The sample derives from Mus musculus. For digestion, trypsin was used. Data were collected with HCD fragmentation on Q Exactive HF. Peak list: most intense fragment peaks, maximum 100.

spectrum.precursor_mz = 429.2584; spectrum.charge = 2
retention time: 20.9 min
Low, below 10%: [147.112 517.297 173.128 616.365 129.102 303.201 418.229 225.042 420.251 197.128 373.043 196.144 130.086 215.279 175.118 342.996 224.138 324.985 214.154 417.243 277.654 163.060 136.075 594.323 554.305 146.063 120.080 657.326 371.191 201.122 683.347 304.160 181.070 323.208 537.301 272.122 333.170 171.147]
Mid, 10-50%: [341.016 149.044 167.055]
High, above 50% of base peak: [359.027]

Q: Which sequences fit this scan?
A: QLVVDGVK, firm, 99%

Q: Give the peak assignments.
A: 147.112 y1 | 303.201 y3 | 418.229 y4 | 517.297 y5 | 616.365 y6 | 129.102 y1-H2O | 130.086 y1-NH3 | 224.138 b2-H2O | 323.208 b3-H2O | 537.301 b5-H2O | 594.323 b6-H2O | 214.154 a2 | 420.251 prec-H2O(2+)

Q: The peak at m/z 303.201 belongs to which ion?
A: m/z 303.201 is assigned as y3, that is, the last 3 residues (GVK), charge 1+.